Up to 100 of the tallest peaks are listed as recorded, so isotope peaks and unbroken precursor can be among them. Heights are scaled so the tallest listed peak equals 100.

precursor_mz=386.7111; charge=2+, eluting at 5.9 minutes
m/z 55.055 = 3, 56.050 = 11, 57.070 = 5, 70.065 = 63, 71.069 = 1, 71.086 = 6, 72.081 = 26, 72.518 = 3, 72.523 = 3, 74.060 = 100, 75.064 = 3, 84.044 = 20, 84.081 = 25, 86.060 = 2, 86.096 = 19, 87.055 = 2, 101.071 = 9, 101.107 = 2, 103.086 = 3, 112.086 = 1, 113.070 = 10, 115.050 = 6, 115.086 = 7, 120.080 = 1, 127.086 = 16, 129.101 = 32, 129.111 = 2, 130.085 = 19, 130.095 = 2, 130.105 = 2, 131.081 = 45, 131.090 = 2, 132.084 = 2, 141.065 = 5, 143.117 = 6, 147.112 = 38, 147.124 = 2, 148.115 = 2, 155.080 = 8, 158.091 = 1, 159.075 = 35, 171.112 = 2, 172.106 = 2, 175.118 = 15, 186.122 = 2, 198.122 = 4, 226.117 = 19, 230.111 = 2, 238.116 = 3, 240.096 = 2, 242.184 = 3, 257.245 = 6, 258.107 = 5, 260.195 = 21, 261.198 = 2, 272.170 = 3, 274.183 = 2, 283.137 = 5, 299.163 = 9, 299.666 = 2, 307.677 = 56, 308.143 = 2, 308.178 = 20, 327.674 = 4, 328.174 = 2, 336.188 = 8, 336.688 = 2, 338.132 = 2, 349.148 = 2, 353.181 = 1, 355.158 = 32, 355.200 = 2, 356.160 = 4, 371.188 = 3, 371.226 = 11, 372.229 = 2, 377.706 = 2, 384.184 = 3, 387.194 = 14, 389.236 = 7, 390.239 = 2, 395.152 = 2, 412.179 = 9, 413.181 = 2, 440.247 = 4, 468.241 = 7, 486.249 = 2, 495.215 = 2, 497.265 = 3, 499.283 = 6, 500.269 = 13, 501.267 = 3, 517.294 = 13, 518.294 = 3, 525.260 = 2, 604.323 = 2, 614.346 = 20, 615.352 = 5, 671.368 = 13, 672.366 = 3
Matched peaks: {"74.06": "a(1)+", "70.07": "immonium P", "307.68": "y(5)++", "131.08": "a(2)+", "147.11": "y(1)+", "159.08": "b(2)+", "355.16": "int. PQE", "129.10": "y(1)-H2O+", "84.08": "immonium K-NH3", "260.20": "y(2)+", "614.35": "y(5)+", "308.18": "y(5)++ 13C", "84.04": "immonium E-H2O", "226.12": "int. PQ", "130.09": "y(1)-NH3+", "86.10": "immonium L/I", "127.09": "int. GP-CO", "671.37": "y(6)+", "517.29": "y(4)+", "500.27": "y(4)-NH3+", "371.23": "y(3)-H2O+", "412.18": "int. GPQE", "101.07": "immonium Q", "299.16": "y(5)-NH3++", "336.19": "y(6)++", "155.08": "int. GP", "389.24": "y(3)+", "468.24": "int. PQEI", "499.28": "y(4)-H2O+", "615.35": "y(5)+ 13C", "141.07": "b(2)-H2O+", "258.11": "int. QE", "283.14": "int. GPQ", "356.16": "int. PQE 13C", "327.67": "y(6)-NH3++", "198.12": "int. PQ-CO", "672.37": "y(6)+ 13C", "384.18": "b(4)+", "242.18": "y(2)-H2O+", "238.12": "b(3)-H2O+", "518.29": "y(4)+ 13C", "75.06": "a(1)+ 13C", "371.19": "int. QEI", "132.08": "a(2)+ 13C", "148.12": "y(1)+ 13C", "101.11": "immonium K", "377.71": "prec-H2O++", "240.10": "int. QE-H2O", "336.69": "y(6)++ 13C", "230.11": "int. QE-CO", "261.20": "y(2)+ 13C", "390.24": "y(3)+ 13C", "299.67": "y(5)-NH3++ 13C", "413.18": "int. GPQE 13C", "372.23": "y(3)-H2O+ 13C", "328.17": "y(6)-NH3++ 13C", "495.22": "b(5)-H2O+", "353.18": "int. QEI-H2O", "71.07": "immonium P 13C"}
First choice: TGPQEIK
Reliability: 99%
Competing matches: none
Formula: C33H57N9O12; Calculated monoisotopic mass: 771.4127 Da; Share of listed intensity explained: 81%; Cleavages seen: 6 of 6; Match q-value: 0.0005; Source protein: Beta sliding clamp (dnaN, A0A0K2G663); Residues: 194-200; Observed mass: 771.408 Da

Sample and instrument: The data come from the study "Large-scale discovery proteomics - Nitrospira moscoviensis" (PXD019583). The sample originates from Nitrospira moscoviensis. Sample conditions: run type: fraction series; strain: M-1; genome: NZ_CP011801.1; material: cells; medium: NOB mineral salts medium with nitrite; setting: membrane bioreactor, steady state; extract: soluble protein fraction, high pH reversed-phase fractionated; fraction: high pH fraction 1. Digestion enzyme: trypsin. Instrument = Q Exactive.